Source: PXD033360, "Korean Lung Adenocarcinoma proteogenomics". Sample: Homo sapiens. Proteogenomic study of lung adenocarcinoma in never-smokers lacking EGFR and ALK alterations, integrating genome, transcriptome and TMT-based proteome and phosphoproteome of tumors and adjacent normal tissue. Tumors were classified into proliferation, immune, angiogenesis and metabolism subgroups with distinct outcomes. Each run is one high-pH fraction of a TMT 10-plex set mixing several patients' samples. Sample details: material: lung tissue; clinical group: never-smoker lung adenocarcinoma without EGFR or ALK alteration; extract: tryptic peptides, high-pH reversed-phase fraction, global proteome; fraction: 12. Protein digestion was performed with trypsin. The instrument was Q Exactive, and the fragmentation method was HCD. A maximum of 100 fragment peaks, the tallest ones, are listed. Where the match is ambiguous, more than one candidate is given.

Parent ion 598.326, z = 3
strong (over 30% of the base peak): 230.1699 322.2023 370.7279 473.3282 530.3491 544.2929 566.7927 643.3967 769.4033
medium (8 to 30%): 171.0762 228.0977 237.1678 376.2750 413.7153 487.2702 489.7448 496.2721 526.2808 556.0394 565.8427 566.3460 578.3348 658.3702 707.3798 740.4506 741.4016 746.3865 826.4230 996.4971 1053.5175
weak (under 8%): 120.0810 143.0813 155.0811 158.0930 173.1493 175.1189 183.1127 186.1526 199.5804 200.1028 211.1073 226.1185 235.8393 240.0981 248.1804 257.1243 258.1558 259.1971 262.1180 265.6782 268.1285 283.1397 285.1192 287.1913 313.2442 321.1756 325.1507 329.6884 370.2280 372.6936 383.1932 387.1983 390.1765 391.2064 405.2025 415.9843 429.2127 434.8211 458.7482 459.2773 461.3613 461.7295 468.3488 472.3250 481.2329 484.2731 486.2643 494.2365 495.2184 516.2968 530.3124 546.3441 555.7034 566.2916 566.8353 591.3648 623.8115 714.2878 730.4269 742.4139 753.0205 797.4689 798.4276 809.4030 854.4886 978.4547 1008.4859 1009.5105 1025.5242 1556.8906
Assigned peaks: 143.08 [int(GP[Oxidation]-28)], 155.08 [int(GP)], 171.08 [int(GP[Oxidation])], 183.11 [int(PP[Oxidation]-28)], 211.11 [int(PP[Oxidation])], 226.12 [int(PQ)], 228.10 [int(GP[Oxidation]G)], 230.17 [whole tag], 237.17 [y2^2+], 259.20 [a1], 265.68 [y3^2+], 268.13 [int(GPP[Oxidation])], 283.14 [int(GPQ)], 285.12 [int(GP[Oxidation]GG)], 287.19 [b1], 322.20 [y4^2+], 325.15 [int(P[Oxidation]GGP)], 370.73 [y5^2+], 376.28 [y1], 459.28 [a3], 473.33 [y2], 484.27 [y8^2+], 487.27 [b3], 495.22 [int(P[Oxidation]GGPP[Oxidation]G)], 516.30 [a4], 526.28 [b4-18], 530.35 [y3], 544.29 [b4], 643.40 [y4], 740.45 [y5], 769.40 [b6], 797.47 [y6], 798.43 [a7], 809.40 [b7-17], 826.42 [b7], 854.49 [y7], 996.50 [b9], 1025.52 [a10], 1053.52 [b10]
First choice: [TMT6plex]-GP[Oxidation]SGPQGP[Oxidation]GGPP[Oxidation]GPK[TMT6plex] - 75%
Measured neutral mass: 1791.956 Da